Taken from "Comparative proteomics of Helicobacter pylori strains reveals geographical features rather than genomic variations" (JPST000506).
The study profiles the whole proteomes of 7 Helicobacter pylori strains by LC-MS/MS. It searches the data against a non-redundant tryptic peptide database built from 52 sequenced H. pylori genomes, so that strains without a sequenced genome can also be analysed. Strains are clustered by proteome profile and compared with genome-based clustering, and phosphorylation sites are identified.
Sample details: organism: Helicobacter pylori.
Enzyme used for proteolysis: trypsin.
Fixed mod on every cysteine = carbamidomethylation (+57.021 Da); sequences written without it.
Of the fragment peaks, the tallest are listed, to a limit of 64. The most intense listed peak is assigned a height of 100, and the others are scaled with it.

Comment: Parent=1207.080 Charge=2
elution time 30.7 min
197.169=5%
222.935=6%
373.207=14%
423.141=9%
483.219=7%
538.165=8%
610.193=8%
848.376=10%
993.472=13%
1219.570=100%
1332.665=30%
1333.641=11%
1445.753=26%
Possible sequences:
1. VLCDFDAFLLPETLMSGMPEK [highly likely]
Calculated mass: 2412.1415 Da
Intensity explained: 74%
Protein's organism: Helicobacter pylori
Neutral mass: 2412.145 Da
Ion assignments: 1219.570 y11 | 1332.665 y12 | 1445.753 y13 | 373.207 y3 | 993.472 y9